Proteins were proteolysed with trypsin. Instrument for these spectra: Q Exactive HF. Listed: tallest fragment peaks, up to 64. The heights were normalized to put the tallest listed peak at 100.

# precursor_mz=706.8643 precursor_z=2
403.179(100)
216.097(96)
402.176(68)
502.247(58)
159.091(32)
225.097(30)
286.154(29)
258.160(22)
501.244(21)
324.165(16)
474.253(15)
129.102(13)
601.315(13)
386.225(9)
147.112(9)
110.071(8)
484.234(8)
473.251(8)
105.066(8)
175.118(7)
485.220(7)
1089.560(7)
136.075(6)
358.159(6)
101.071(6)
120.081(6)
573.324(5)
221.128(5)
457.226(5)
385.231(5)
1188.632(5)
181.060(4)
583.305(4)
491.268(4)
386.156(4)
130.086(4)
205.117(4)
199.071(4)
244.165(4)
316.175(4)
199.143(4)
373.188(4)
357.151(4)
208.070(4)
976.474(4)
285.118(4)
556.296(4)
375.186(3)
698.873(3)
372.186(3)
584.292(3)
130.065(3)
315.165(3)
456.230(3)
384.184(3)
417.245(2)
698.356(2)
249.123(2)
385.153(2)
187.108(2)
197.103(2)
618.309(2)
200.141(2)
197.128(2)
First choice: SHVINMLDGN(deam)ALK (confidence 45%); alternatively another sequence or form (confidence 55%)
Precursor neutral mass: 1411.714 Da
Fragment matches: {"imm(H)": 110.071, "y1-H2O": 129.102, "y1-NH3": 130.086, "y1": 147.112, "a2": 197.103, "b2": 225.097, "b3": 324.165, "b9 2+": 484.234, "y6": 618.309, "prec-NH3 2+": 698.356, "y9": 976.474, "y10": 1089.560, "y11": 1188.632}